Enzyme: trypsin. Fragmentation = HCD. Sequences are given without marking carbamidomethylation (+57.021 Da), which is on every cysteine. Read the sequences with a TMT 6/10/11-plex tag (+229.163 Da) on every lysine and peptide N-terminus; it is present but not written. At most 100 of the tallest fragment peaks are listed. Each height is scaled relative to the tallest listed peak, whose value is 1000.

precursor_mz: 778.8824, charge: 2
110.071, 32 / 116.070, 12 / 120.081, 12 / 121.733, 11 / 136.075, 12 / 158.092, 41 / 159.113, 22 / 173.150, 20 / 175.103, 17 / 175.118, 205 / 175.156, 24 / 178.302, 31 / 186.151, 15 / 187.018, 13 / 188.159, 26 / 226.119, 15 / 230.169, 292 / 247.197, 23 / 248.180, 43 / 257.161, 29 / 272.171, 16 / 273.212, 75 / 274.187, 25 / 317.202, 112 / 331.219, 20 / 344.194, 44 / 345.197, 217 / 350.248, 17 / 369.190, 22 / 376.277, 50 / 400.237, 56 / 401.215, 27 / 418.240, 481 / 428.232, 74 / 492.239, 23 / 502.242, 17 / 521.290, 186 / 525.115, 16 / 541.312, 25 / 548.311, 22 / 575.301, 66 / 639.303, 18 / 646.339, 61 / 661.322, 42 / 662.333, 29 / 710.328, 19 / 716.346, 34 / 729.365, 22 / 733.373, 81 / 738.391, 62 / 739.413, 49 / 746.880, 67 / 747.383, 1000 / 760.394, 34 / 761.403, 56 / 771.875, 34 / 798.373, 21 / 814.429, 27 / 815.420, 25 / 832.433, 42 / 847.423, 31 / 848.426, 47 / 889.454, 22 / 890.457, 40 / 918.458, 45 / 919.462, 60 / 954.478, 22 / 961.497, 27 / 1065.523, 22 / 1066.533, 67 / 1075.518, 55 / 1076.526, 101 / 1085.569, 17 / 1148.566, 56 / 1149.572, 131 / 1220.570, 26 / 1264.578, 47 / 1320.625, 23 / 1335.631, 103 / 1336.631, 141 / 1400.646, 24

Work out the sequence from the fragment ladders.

The precursor ion at m/z 778.8824 carries charge 2+, so its neutral mass is 1555.750 Da.

Beginning at water plus a proton (19.018), read the y ions from the C-terminus:
y1 175.118: +156.100 = R
y2 274.187: +99.069 = V
y4 418.240: +144.053 = a mass that would fit G + S
y(n) 661.322: +243.082 = a mass that would fit D + Q, or E + N, or G + W
y(n) 760.394: +99.072 = V
y(n) 847.423: +87.029 = S
y(n) 918.458: +71.035 = A
y(n) 1065.523: +147.065 = F
The gap from the last y ion to the whole peptide (MH+) is 491.23, which corresponds to a mass that would fit D + M(+15.99), or M + M, after taking off the terminal +229.16

b ladder, starting at 1.007 for a proton, read from the N-terminus:
b1 345.197: +344.190 = D with the terminal +229.16
b2 492.239: +147.042 = M(+15.99)
b3 639.303: +147.064 = F
b4 710.328: +71.025 = A

Putting the steps together: DM(ox)FASV{243.082}{144.053}VR. This is not a full sequence.

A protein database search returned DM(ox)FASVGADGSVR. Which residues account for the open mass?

243.082 Da is GAD, whose residues add up to 243.086.
144.053 Da is GS, whose residues add up to 144.053.
Its calculated mass is 1555.750 Da, and the precursor gives 1555.750.

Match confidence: near certain
Fragment matches: {"y1": 175.118, "y2": 274.187, "y4": 418.240, "y7": 661.322, "y8": 760.394, "y9": 847.423, "y10": 918.458, "y11": 1065.523, "b1": 345.197, "b2": 492.239, "b3": 639.303, "b4": 710.328, "y1-NH3": 158.092, "y2-NH3": 257.161, "y3-NH3": 344.194, "y4-H2O": 400.237, "y4-NH3": 401.215, "y12-CH4SO": 1148.566, "b2-CH4SO": 428.232, "b3-CH4SO": 575.301, "b4-CH4SO": 646.339, "b5-CH4SO": 733.373, "b6-CH4SO": 832.433, "b7-CH4SO": 889.454, "b9-CH4SO": 1075.518, "a1": 317.202, "precursor-CH4SO++": 746.880, "immonium F": 120.081, "whole tag": 230.169}